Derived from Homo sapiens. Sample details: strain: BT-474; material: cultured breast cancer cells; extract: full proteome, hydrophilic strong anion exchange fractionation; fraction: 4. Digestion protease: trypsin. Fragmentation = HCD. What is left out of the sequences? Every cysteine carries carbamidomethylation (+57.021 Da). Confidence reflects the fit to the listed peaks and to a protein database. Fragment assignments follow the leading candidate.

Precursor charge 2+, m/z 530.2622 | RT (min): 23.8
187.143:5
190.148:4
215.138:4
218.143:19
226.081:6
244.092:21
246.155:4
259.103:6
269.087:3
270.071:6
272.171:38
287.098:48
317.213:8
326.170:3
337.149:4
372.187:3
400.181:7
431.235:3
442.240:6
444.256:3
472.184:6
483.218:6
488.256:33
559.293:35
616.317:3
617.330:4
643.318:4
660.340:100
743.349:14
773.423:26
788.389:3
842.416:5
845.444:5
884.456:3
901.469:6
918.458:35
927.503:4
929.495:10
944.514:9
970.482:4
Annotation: 660.340 y7, 287.098 b2, 559.293 y6, 488.256 y5, 773.423 y8, 400.181 b3, 483.218 b4-H2O, 259.103 a2, 442.240 y9-H2O++, 270.071 b2-NH3, 187.143 int(IT-CO), 246.155 y2, 643.318 y7-NH3, 215.138 int(IT), 884.456 y9-NH3, 269.087 b2-H2O, 372.187 a3, 431.235 y4
Top hit: [+43.0058]-DQITAGNAAR
Confidence: high
Calculated mass: 1058.5105 Da | Bonds covered: 6 of 9 | Protein: Bifunctional phosphoribosylaminoimidazole carboxylase/phosphoribosylaminoimidazole succinocarboxamide synthetase (PAICS, P22234) | Protein positions: 37-46